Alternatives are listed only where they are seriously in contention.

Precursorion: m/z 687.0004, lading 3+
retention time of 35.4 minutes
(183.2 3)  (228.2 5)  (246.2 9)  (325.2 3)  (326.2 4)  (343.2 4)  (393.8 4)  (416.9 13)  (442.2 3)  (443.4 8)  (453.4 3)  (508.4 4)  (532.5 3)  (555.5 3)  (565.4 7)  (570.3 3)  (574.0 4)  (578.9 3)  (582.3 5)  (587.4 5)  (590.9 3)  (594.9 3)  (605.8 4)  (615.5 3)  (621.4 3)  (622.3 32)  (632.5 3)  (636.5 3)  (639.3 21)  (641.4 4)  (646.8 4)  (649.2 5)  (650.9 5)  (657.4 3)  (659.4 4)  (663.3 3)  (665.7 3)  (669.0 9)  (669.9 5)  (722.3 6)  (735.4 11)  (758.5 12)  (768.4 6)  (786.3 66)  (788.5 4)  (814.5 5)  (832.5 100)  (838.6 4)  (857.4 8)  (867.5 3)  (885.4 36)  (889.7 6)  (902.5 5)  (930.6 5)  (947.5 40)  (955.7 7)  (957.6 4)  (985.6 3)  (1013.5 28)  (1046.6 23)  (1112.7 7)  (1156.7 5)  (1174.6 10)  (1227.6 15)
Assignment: HVTDEGFVQVDPLGGFDAR
Estimated confidence: 99%
Alternative assignments: none found
Chemical formula: C91H135N25O30
Monoisotopic mass: 2057.9807 Da
Matched intensity: 76%
Bond coverage: 13 of 18
Precursor neutral mass: 2057.979 Da
Residues the ladder does not order: H1-D4, F16-D17, A18-R19
Fragment assignments:
  246.2 y2 +AR
  508.4 y4 +FD
  565.4 y5 +G
  622.3 y6 +G
  735.4 y7 +L
  832.5 y8 +P
  416.9 y8++
  947.5 y9 +D
  1046.6 y10 +V
  1174.6 y11 +Q
  453.4 b4
  582.3 b5 +E
  639.3 b6 +G
  786.3 b7 +F
  393.8 b7++
  885.4 b8 +V
  443.4 b8++
  1013.5 b9 +Q
  1112.7 b10 +V
  1227.6 b11 +D
  343.2 y3-H2O
  814.5 y8-H2O
  621.4 b6-H2O
  768.4 b7-H2O
  867.5 b8-H2O
  758.5 a7
  857.4 a8

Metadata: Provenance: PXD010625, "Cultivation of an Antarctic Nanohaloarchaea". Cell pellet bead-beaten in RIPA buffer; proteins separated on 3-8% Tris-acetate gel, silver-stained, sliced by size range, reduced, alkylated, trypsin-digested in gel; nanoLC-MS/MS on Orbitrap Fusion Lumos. Experimental condition: run type: fraction series; organism: Candidatus Nanohaloarchaeum antarcticus with Halorubrum lacusprofundi (enrichment co-culture); material: cells (whole cell protein extract); extract: SDS-PAGE gel slice, in-gel trypsin digest; fraction: gel slice 95-175 kDa. Digest: trypsin. Acquired on Orbitrap Fusion Lumos. Fragment tolerance: 0.5 m/z.